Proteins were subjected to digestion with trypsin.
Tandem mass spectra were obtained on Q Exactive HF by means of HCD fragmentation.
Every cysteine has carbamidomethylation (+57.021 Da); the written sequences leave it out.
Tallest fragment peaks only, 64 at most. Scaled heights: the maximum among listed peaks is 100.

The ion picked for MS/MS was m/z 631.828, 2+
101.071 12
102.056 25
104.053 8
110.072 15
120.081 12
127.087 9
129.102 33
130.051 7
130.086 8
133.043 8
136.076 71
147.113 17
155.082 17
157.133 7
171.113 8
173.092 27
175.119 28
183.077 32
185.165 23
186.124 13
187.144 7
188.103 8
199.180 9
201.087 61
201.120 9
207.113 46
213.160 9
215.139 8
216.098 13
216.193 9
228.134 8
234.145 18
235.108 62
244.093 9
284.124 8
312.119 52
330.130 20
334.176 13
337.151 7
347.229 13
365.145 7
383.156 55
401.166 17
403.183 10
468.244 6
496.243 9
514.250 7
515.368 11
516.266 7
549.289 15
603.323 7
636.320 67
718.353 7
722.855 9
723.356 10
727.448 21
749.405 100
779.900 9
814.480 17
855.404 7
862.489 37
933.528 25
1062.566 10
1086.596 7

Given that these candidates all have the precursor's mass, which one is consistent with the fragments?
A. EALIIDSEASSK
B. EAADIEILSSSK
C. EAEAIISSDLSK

It is C, EAEAIISSDLSK.

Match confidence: very high
Annotated peaks:
y7 749.405
y6 636.320
b2 201.087
b4-18 383.156
b3-18 312.119
y8 862.489
y1-18 129.102
b2-18 183.077
a2 173.092
y9 933.528
a1 102.056
b3 330.130
y2 234.145
b4 401.166
y1 147.113
y5 549.289
y3 347.229
internal ISSD 403.183
y10 1062.566
b5-18 496.243
y1-17 130.086
b5 514.250